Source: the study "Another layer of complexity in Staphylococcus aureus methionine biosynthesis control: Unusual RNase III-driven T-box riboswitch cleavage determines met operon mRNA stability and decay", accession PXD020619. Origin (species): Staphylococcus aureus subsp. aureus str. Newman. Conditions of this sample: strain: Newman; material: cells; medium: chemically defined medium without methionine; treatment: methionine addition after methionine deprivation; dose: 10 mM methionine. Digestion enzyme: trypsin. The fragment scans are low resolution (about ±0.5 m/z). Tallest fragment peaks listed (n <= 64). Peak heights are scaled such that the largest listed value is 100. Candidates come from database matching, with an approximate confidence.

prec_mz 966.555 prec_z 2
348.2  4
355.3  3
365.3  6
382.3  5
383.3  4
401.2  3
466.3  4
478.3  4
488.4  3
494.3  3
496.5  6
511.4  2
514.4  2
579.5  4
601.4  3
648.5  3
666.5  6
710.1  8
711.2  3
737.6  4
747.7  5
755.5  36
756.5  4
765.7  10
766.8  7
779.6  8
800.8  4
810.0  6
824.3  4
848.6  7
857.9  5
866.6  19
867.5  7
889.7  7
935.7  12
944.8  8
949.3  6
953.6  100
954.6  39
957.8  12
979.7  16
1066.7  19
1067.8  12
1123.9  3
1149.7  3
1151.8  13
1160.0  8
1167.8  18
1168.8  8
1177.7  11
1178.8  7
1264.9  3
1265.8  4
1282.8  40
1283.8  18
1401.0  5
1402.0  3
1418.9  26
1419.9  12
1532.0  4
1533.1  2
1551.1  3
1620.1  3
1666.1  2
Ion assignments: 382.3: y3 +NIK(+8.01), 511.4: y4 +E, 755.5: y6 +PF, 953.6: y8 +PT, 1066.7: y9 +L, 1167.8: y10 +T, 1282.8: y11 +D, 1418.9: y12 +K(+8.01), 710.1: y12++, 1532.0: y13 +I, 810.0: y14++ +S, 401.2: b4, 514.4: b5 +I, 765.7: b7 +K(+8.01)D, 866.6: b8 +T, 979.7: b9 +L, 1177.7: b11 +PT, 365.3: y3-NH3, 494.3: y4-NH3, 935.7: y8-H2O, 1149.7: y10-H2O, 496.5: b5-H2O, 747.7: b7-H2O, 848.6: b8-H2O, 957.8: p-H2O++, 756.5: y6 13C, 867.5: b8 13C, 954.6: y8 13C, 1067.8: y9 13C, 1168.8: y10 13C, 1178.8: b11 13C, 1283.8: y11 13C, 1419.9: y12 13C, 1533.1: y13 13C
Likeliest peptide: ISLSIK(+8.01)DTLPTPFENIK(+8.01) (secure)
Mods: a heavy SILAC label on K6 and a heavy SILAC label on K17 | Elemental formula: C76[13C]12H146N16[15N]4O27 | Monoisotopic mass: 1931.0950 Da | Explained intensity: 78% | Protein match: Small ribosomal subunit protein bS1 (rpsA, Q99U14) | Protein positions: 257-273 | Species: Staphylococcus aureus | Observed mass: 1931.095 Da | Stretches of unproven order: I1-L3, P10-T11, P12-F13, N15-K17